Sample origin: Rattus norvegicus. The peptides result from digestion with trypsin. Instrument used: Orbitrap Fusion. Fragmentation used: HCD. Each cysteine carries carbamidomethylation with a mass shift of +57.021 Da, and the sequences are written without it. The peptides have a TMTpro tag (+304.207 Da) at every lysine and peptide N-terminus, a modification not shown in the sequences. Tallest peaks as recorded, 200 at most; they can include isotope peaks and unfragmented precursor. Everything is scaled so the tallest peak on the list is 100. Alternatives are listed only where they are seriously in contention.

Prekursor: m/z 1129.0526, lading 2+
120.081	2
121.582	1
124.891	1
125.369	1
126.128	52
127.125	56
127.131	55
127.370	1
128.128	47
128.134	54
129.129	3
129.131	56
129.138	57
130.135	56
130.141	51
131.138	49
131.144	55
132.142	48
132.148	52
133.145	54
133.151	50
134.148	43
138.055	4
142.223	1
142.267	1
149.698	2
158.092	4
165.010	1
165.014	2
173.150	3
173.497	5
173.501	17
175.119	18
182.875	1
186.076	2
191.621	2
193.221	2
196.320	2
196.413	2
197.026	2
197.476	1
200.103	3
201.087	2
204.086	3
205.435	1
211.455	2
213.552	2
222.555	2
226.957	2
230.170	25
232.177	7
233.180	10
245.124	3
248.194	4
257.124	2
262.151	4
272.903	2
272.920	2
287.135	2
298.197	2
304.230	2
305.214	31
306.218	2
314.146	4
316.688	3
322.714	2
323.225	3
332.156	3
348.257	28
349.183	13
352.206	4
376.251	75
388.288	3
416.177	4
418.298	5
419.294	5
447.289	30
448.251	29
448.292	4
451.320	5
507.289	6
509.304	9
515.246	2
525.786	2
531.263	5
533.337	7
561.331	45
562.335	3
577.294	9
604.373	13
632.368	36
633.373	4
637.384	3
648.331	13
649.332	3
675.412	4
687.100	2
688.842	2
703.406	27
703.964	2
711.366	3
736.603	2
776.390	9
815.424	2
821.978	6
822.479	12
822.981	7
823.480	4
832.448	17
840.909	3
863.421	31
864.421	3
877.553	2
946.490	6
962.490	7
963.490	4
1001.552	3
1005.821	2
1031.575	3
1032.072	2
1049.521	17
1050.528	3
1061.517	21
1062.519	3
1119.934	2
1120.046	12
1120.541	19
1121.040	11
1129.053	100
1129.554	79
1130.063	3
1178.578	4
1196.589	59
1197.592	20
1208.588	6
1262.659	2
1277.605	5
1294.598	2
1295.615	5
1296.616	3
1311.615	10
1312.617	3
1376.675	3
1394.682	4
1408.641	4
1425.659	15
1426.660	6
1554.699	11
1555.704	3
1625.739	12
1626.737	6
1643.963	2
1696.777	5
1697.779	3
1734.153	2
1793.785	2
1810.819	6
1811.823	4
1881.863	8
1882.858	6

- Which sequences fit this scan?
  AANAAENDFSVSQAEVSSR
Estimated probability: 99%

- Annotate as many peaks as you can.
  imm(F) (120.081); tag reporter (126.128); tag reporter (127.125); tag reporter (127.131); tag reporter (128.128); tag reporter (128.134); tag reporter (129.129); tag reporter (129.131); tag reporter (129.138); tag reporter (130.135); tag reporter (130.141); tag reporter (131.138); tag reporter (131.144); tag reporter (132.142); tag reporter (132.148); tag reporter (133.145); tag reporter (133.151); tag reporter (134.148); y1-NH3 (158.092); y1 (175.119); QA internal (200.103); AE internal (201.087); y2-NH3 (245.124); ANA internal (257.124); y2 (262.151); SQA internal (287.135); whole tag (305.214); whole tag iso1 (306.218); y3-NH3 (332.156); a1 (348.257); y3 (349.183); b1 (376.251); SQAE internal (416.177); a2 (419.294); b2 (447.289); y4 (448.251); b2 iso1 (448.292); a3 (533.337); b3 (561.331); b3 iso1 (562.335); y5 (577.294); a4 (604.373); b4 (632.368); b4 iso1 (633.373); y6 (648.331); y6 iso1 (649.332); a5 (675.412); b5 (703.406); y7 (776.390); b6-NH3 (815.424); b6 (832.448); y8 (863.421); y8 iso1 (864.421); b7 (946.490); y9 (962.490); y9 iso1 (963.490); y10 (1049.521); y10 iso1 (1050.528); b8 (1061.517); b8 iso1 (1062.519); prec-H2O^2 (1120.046); prec-NH3^2 (1120.541); prec-NH3^2 iso1 (1121.040); prec^2 (1129.053); prec^2 iso1 (1129.554); prec^2 iso2 (1130.063); y11-H2O (1178.578); y11 (1196.589); y11 iso1 (1197.592); b9 (1208.588); b10-H2O (1277.605); y12-NH3 (1294.598); b10 (1295.615); b10 iso1 (1296.616); y12 (1311.615); y12 iso1 (1312.617); b11-H2O (1376.675); b11 (1394.682); y13-NH3 (1408.641); y13 (1425.659); y13 iso1 (1426.660); y14 (1554.699); y14 iso1 (1555.704); y15 (1625.739); y15 iso1 (1626.737); y16 (1696.777); y16 iso1 (1697.779); y17-NH3 (1793.785); y17 (1810.819); y17 iso1 (1811.823); y18 (1881.863); y18 iso1 (1882.858)

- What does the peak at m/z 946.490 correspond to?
  m/z 946.490 is identified as b7, representing the first 7 residues (AANAAEN), charge 1+.

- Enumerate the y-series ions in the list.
  y1, y2, y3, y4, y5, y6, y7, y8, y9, y10, y11, y12, y13, y14, y15, y16, y17 and y18.

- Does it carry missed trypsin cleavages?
  None present.

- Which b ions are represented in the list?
  b1, b2, b3, b4, b5, b6, b7, b8, b9, b10 and b11.